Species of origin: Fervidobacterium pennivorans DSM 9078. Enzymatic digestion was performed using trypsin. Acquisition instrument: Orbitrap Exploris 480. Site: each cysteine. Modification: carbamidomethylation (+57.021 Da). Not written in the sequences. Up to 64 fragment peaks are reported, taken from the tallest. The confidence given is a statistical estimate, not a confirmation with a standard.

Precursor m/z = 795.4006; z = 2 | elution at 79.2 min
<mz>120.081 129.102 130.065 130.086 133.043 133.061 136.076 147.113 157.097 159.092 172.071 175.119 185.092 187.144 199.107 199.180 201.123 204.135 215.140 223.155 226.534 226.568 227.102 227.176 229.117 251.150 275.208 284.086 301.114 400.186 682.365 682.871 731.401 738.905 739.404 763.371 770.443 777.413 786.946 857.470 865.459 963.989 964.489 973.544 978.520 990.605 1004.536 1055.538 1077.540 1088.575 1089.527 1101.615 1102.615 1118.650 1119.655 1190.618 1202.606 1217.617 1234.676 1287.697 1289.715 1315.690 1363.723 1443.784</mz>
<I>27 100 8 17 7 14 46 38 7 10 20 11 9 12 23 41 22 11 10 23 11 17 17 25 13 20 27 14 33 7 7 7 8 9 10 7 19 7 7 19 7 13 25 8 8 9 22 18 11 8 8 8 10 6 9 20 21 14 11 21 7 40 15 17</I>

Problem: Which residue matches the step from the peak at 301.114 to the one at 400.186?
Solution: The observed gap, 99.072, agrees with the residue mass of valine (V), 99.068.

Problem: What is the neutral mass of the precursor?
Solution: 1588.787 Da, found by subtracting 1.00728 from the m/z and multiplying the difference by 2.

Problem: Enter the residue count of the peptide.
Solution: Residues: 14.

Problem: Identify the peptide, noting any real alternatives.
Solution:
  GNEVWFSPNLEVAK (99%)

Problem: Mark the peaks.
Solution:
147.11  y1+
770.44  y7+
857.47  y8+
1004.54  y9+
1190.62  y10+
172.07  b2+
301.11  b3+
400.19  b4+
129.10  y1-H2O+
130.09  y1-NH3+
201.12  y2-NH3+
284.09  b3-NH3+
120.08  imm(F)
159.09  imm(W)